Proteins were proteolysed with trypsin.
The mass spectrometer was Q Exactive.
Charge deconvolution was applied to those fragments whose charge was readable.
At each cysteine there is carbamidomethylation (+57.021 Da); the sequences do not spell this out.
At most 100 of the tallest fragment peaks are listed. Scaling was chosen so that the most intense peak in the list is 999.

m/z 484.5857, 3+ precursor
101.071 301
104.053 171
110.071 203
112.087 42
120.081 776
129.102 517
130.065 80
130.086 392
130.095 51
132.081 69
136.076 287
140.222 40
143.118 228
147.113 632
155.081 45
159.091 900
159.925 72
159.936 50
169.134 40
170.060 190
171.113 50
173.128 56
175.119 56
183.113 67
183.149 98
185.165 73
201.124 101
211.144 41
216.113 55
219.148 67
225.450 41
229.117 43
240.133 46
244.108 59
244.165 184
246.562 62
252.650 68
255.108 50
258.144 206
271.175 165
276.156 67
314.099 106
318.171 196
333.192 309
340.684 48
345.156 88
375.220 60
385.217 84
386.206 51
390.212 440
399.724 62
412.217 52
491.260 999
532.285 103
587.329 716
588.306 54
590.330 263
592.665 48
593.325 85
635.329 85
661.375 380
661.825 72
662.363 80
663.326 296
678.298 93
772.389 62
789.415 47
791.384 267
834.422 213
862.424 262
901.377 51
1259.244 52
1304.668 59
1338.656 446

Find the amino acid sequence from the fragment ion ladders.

Since the precursor at m/z 484.5857 has charge 3+, its neutral mass is 1450.735 Da.

y ions, from the C-terminus, starting at water plus a proton (19.018):
y1 147.113: +128.095 = K
y2 333.192: +186.079 = W
y3 390.212: +57.020 = G
y4 491.260: +101.048 = T
y5 590.330: +99.070 = V
y7 789.415: +199.085 = a gap that could be A + Q
y? 1338.656: +549.241 = a gap (residues unknown)
Last y ion to MH+: 113.09 = L/I

The b-ion series, read from the N-terminus, with a start of 1.007 (one proton):
b2 229.117: +228.110 = a gap that could be D + L/I, or E + V, or M + P
b3 385.217: +156.100 = R
b4 532.285: +147.068 = F
b5 663.326: +131.041 = M
b6 791.384: +128.058 = Q
b7 862.424: +71.040 = A

Across the two ladders, b 229.117 to the complement of y 1338.656: 115.02 = D

The matched peptide reads IDRFMQAVTGWK and has a calculated mass of 1450.739 Da. The masses do not tell L from I, so that choice is not read from the ladders.

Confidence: 99%
Peak assignments:
101.071 Imm-Q
104.053 Imm-M
112.087 Imm-R-NH3
120.081 Imm-F
129.102 y1-H2O
130.086 y1-NH3
143.118 internal AV-CO
147.113 y1
159.091 Imm-W
171.113 internal AV
201.124 a2
216.113 internal GW-CO
229.117 b2
240.133 internal VTG-H2O
244.108 internal GW
258.144 internal VTG
333.192 y2
345.156 internal TGW
385.217 b3
386.206 y7-H2O++
390.212 y3
491.260 y4
532.285 b4
590.330 y5
635.329 a5
663.326 b5
772.389 y7-NH3
789.415 y7
791.384 b6
834.422 a7
862.424 b7
1338.656 y11